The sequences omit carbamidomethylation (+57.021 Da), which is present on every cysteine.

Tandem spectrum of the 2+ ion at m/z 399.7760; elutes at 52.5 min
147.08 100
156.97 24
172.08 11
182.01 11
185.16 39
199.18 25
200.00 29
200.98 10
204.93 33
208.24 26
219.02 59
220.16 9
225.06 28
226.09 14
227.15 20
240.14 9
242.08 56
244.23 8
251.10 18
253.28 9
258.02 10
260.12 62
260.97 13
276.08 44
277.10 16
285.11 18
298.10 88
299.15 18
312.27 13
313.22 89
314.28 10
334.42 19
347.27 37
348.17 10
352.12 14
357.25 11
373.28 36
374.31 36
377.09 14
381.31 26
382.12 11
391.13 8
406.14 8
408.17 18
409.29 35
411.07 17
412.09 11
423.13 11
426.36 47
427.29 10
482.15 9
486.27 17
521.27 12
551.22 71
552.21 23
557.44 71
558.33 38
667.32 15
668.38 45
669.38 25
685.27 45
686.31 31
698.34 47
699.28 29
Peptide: IQAILIK (confidence 0.99)
Modified residues: none | Molecular formula: C38H71N9O9 | Theoretical neutral mass: 797.5375 Da | Precursor error: -0.0 ppm | Matched intensity: 34% | Organism: Filifactor alocis | Measured neutral mass: 797.537 Da | Order not shown by the fragments: none
Fragment matches:
m/z 147.08: y1
m/z 260.12: y2
m/z 373.28: y3
m/z 486.27: y4
m/z 557.44: y5
m/z 685.27: y6
m/z 242.08: b2
m/z 313.22: b3
m/z 426.36: b4
m/z 225.06: b2-NH3
m/z 408.17: b4-H2O
m/z 521.27: b5-H2O
m/z 285.11: a3
m/z 427.29: b4 13C

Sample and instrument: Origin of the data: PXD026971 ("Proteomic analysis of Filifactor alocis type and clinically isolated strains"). Taxonomy: Filifactor alocis. The study compares the whole proteomes of a Filifactor alocis reference strain and nine clinical oral isolates by label-free quantification, in triplicate cultures per strain. Strains carrying the RTX toxin gene ftxA are compared with strains lacking it. Plate-grown cells (FAA, anaerobic, 3 days) suspended in PBS, digested with PreOmics iST kit; nano-LC C18 (EASY-Spray) 110 min gradient, Orbitrap Fusion DDA, HCD ion trap MS/MS; pooled reference sample for Progenesis label-free quantification. Sample conditions: material: cells; medium: fastidious anaerobe agar; time: 3 days; extract: tryptic digest (PreOmics iST). The protein sample was treated with trypsin for digestion. Instrument and fragmentation method: Orbitrap Fusion, HCD. Fragment m/z values are accurate only to about 0.5.